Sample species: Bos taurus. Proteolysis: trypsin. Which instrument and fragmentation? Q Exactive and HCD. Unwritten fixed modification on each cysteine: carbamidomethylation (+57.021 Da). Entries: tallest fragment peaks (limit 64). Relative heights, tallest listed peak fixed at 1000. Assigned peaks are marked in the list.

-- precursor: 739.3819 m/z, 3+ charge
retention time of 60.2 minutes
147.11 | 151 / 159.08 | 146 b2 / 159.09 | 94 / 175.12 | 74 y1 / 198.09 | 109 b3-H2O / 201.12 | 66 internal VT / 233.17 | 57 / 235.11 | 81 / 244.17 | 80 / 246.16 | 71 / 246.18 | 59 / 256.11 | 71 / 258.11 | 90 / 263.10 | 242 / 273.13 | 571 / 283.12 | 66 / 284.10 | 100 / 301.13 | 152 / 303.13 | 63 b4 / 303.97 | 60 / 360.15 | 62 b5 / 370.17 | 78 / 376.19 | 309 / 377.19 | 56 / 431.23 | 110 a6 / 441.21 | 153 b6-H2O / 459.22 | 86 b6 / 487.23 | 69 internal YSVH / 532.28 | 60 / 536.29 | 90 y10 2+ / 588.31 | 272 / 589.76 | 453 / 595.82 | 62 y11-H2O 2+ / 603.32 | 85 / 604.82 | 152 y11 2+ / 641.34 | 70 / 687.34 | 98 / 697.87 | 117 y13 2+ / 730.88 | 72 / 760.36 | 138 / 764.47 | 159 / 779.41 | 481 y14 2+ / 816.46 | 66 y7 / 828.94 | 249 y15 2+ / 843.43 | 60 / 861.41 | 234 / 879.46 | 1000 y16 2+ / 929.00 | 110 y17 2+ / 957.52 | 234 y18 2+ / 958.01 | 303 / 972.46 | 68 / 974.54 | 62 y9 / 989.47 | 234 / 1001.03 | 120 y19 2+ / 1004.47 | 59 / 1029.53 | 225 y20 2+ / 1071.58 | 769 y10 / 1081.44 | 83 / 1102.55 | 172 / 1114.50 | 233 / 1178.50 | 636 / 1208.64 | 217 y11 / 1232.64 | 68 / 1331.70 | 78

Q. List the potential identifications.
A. ASGSGVTVYSVHPGTVNSELVR 99%
Likely interfering peptide: DFIIQTGDPTGTGR [z=2] - 263.10 [b2], 376.19 [b3], 588.31 [y6], 760.36 [y8], 861.41 [y9], 989.47 [y10], 1102.55 [y11]